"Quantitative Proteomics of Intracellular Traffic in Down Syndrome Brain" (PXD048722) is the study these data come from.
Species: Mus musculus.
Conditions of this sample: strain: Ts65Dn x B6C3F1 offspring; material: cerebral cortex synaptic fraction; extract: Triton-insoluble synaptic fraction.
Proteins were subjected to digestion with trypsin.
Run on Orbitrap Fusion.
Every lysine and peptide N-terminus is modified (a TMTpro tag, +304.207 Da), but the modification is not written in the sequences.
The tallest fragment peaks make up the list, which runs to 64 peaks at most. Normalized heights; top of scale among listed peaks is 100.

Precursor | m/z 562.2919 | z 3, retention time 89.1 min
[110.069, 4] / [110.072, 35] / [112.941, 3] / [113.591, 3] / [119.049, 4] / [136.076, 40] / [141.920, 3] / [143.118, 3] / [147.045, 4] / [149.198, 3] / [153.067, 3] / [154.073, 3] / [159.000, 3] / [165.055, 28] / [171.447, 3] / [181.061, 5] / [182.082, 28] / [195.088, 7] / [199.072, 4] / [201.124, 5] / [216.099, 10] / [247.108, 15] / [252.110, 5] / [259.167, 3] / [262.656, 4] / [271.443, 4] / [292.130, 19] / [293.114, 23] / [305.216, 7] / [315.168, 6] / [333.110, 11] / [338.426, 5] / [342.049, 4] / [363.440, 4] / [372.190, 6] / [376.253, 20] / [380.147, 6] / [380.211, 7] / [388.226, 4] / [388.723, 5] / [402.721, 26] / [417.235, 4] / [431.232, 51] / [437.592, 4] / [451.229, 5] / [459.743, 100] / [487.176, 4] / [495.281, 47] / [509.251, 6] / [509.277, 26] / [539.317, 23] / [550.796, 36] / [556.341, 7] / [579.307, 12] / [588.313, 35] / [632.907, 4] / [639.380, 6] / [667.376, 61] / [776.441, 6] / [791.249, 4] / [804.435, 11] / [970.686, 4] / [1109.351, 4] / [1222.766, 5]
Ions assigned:
110.072 immonium H
136.076 immonium Y
182.082 y1+
195.088 int HG
201.124 int VT
216.099 int SQ
252.110 int HGG
292.130 y2-H2O+
293.114 y2-NH3+
305.216 cleaved tag
315.168 int GGVT
376.253 b1+
380.147 y3-NH3+
402.721 b4++
431.232 b5++
451.229 b6-NH3++
459.743 b6++
509.277 b7++
539.317 b2+
550.796 b8-H2O++
579.307 b9-H2O++
588.313 b9++
639.380 a3+
667.376 b3+
776.441 a4+
804.435 b4+
First choice: AYQHGGVTGLSQY
Est. probability: 0.99
Elemental formula: C69[13C]7H114N18[15N]2O23
Intensity explained: 72%
Source protein: Regulator of nonsense transcripts 1 (Upf1, Q9EPU0)
Species: Mus musculus
Order taken from the database: T8-G9, L10-Q12